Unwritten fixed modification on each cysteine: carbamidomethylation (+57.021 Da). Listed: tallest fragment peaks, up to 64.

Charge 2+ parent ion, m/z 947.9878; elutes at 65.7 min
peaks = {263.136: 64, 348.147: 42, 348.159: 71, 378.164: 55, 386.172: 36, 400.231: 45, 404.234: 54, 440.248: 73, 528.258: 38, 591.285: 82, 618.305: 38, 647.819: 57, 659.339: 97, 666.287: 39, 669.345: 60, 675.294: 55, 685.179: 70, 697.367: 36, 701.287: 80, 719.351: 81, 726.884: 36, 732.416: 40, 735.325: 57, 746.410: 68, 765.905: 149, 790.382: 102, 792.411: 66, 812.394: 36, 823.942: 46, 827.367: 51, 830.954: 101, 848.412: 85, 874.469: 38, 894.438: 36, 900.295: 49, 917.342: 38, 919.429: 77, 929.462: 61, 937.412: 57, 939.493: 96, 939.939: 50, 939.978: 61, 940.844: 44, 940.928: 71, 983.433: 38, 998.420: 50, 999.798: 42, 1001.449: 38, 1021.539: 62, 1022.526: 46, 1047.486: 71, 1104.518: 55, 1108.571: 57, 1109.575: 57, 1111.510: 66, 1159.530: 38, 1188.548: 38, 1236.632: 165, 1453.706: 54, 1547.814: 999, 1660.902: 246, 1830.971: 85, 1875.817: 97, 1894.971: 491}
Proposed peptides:
1) SM[Oxidation]IPLTQSFQTQLTQR - 99%
Mass error: -0.4 ppm; Intensity explained: 50%; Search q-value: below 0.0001; Order not fixed by the main ion series: S1-M2, P4-L5, T11-R16
Assigned peaks: 746.41: y6, 874.47: y7, 1021.54: y8, 1108.57: y9, 1236.63: y10, 669.35: y11++, 1547.81: y13, 1660.90: y14, 830.95: y14++, 348.16: b3, 659.34: b6, 765.91: y13-NH3++, 1894.97: p, 440.25: internal-PLTQ, 1109.58: y9 isotope
Likely co-fragmented peptide: TQNVYELQEAGAQGVCK (2+, m/z 947.95): 719.35: y7, 735.33: b6, 790.38: y8, 848.41: b7, 919.43: y9, 1047.49: y10

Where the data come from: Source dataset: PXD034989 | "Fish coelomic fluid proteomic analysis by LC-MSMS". Proteins were cut into peptides with trypsin. Instrument used: timsTOF Pro.